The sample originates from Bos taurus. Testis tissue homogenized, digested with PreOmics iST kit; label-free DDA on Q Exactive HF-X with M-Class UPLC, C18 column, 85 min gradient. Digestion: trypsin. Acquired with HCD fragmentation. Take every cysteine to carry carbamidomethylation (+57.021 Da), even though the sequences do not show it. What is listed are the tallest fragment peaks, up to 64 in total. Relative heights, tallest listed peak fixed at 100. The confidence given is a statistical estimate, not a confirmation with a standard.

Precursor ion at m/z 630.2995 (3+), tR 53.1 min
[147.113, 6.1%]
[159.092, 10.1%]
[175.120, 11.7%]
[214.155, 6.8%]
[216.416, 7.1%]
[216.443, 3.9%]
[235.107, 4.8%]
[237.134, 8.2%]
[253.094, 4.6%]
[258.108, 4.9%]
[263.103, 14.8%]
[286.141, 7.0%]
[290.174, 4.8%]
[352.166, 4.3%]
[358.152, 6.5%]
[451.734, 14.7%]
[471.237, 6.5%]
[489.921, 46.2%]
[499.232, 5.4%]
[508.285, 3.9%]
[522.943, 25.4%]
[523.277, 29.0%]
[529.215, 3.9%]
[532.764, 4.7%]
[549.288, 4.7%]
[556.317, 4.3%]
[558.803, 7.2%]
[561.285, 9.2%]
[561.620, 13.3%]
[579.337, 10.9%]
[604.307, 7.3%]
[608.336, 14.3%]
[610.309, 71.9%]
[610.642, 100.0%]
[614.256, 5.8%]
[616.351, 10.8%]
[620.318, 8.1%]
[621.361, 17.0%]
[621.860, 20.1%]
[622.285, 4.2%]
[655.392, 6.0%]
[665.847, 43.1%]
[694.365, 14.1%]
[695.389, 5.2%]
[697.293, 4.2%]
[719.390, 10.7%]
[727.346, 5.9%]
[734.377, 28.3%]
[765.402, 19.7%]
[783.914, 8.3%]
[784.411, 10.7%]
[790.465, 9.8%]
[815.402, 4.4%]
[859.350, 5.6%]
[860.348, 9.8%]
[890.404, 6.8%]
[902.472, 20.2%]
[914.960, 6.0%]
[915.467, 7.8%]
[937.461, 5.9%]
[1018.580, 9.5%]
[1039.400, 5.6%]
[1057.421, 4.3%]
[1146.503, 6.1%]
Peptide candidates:
- HNSSNSVDDTIVALNM[Oxidation]R, 0.90
Modified residues: oxidation on M16
Chemical formula: C75H125N25O30S
Mass error: +1.2 ppm
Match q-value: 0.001
Protein: Nuclear pore complex protein Nup98-Nup96 (NUP98, E1BCV4)
Protein positions: 660-676
Precursor neutral mass: 1887.877 Da
Labelled peaks:
[147.113, 6.1%] n/a
[159.092, 10.1%] n/a
[175.120, 11.7%] y1
[214.155, 6.8%] n/a
[216.416, 7.1%] n/a
[216.443, 3.9%] n/a
[235.107, 4.8%] n/a
[237.134, 8.2%] n/a
[253.094, 4.6%] n/a
[258.108, 4.9%] n/a
[263.103, 14.8%] n/a
[286.141, 7.0%] n/a
[290.174, 4.8%] n/a
[352.166, 4.3%] n/a
[358.152, 6.5%] n/a
[451.734, 14.7%] n/a
[471.237, 6.5%] n/a
[489.921, 46.2%] n/a
[499.232, 5.4%] n/a
[508.285, 3.9%] n/a
[522.943, 25.4%] n/a
[523.277, 29.0%] n/a
[529.215, 3.9%] b10 2+
[532.764, 4.7%] n/a
[549.288, 4.7%] y4
[556.317, 4.3%] n/a
[558.803, 7.2%] n/a
[561.285, 9.2%] n/a
[561.620, 13.3%] n/a
[579.337, 10.9%] n/a
[604.307, 7.3%] n/a
[608.336, 14.3%] n/a
[610.309, 71.9%] n/a
[610.642, 100.0%] n/a
[614.256, 5.8%] n/a
[616.351, 10.8%] n/a
[620.318, 8.1%] y5
[621.361, 17.0%] n/a
[621.860, 20.1%] n/a
[622.285, 4.2%] n/a
[655.392, 6.0%] y6-CH4SO
[665.847, 43.1%] n/a
[694.365, 14.1%] n/a
[695.389, 5.2%] n/a
[697.293, 4.2%] n/a
[719.390, 10.7%] y6
[727.346, 5.9%] b14 2+
[734.377, 28.3%] n/a
[765.402, 19.7%] n/a
[783.914, 8.3%] n/a
[784.411, 10.7%] n/a
[790.465, 9.8%] n/a
[815.402, 4.4%] n/a
[859.350, 5.6%] n/a
[860.348, 9.8%] n/a
[890.404, 6.8%] n/a
[902.472, 20.2%] n/a
[914.960, 6.0%] n/a
[915.467, 7.8%] n/a
[937.461, 5.9%] n/a
[1018.580, 9.5%] n/a
[1039.400, 5.6%] n/a
[1057.421, 4.3%] b10
[1146.503, 6.1%] n/a